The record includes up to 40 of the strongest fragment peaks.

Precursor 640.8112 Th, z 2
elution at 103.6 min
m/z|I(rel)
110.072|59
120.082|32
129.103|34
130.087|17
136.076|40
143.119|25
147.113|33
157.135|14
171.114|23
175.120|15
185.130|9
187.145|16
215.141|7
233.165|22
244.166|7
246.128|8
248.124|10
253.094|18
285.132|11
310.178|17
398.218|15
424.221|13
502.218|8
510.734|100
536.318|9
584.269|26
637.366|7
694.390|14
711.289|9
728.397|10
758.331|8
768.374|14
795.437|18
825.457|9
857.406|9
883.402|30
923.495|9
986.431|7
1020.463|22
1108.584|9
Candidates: {"LFHDMNVNYK": 0.99}
Formula: C58H85N15O16S | Calculated monoisotopic mass: 1279.6019 Da | Explained intensity: 68% | Bonds covered: 8 of 9 | Order taken from the database: M5-N6
Fragment annotation: y1 (147.113), y2 (310.178), y3 (424.221), y6 (768.374), y7 (883.402), y8 (1020.463), y8^2 (510.734), y9^2 (584.269), b3 (398.218), b6 (758.331), b7 (857.406), y1-H2O (129.103), y1-NH3 (130.087), y8-NH3^2 (502.218), a2 (233.165), internal HD (253.094), H immonium (110.072), F immonium (120.082), Y immonium (136.076)

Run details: Sample species: Homo sapiens. The sample: material: cell line; strain: TYKNU. The proteins had been digested by trypsin. Fragmentation method: HCD.